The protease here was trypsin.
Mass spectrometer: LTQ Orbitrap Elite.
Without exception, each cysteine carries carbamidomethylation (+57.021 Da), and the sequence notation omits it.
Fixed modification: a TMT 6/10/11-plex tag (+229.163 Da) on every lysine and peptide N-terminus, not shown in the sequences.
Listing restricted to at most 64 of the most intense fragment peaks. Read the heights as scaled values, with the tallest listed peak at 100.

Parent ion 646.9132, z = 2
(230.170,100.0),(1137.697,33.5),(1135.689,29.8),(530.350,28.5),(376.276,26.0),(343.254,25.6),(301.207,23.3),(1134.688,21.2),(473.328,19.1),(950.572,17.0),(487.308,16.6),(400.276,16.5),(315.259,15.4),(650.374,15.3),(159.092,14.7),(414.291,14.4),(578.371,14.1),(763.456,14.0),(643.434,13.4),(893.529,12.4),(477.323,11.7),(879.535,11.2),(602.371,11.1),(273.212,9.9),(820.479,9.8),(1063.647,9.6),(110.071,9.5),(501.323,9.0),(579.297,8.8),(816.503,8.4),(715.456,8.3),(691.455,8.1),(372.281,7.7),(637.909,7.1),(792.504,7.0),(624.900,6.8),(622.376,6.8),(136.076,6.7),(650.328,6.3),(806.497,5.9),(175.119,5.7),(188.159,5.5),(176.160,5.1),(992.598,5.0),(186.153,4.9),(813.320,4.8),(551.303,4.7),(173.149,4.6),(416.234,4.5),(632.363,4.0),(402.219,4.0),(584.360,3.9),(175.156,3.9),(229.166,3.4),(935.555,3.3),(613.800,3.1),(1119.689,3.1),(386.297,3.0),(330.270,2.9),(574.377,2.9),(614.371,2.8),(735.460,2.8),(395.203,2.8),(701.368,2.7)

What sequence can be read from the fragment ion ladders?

The precursor appears at m/z 646.9132 with charge 2+; its neutral mass is 1291.812 Da.

Reading the y ions from the C-terminus, with water plus a proton (19.018) as the start:
y1 376.276: +357.258 = K(+229.16)
y2 477.323: +101.047 = T
y3 578.371: +101.048 = T
y4 691.455: +113.084 = L/I
y5 792.504: +101.049 = T
y6 879.535: +87.031 = S
y7 950.572: +71.037 = A
End of the y ladder to MH+: 342.25 = L/I with the terminal +229.16

The b series goes from the N-terminus, and its starting value is a proton (1.007):
b1 343.254: +342.247 = L/I with the terminal +229.16
b2 414.291: +71.037 = A
b3 501.323: +87.032 = S
b4 602.371: +101.048 = T
b5 715.456: +113.085 = L/I
b6 816.503: +101.047 = T
MH+ - H2O - last b ion: 458.31 = possibly K(+229.16) + T (order not shown)

The matched peptide is LASTLTTK, calculated mass 1291.812 Da. These steps cannot tell L from I.

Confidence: 99%
Peak labels:
cleaved tag: 230.170
a1+: 315.259
b1+: 343.254
y1+: 376.276
a2+: 386.297
b2+: 414.291
a3+: 473.328
y2+: 477.323
b3+: 501.323
a4+: 574.377
y3+: 578.371
b4-H2O+: 584.360
b4+: 602.371
p-H2O++: 637.909
y4+: 691.455
b5+: 715.456
y5+: 792.504
b6+: 816.503
y6+: 879.535
y7+: 950.572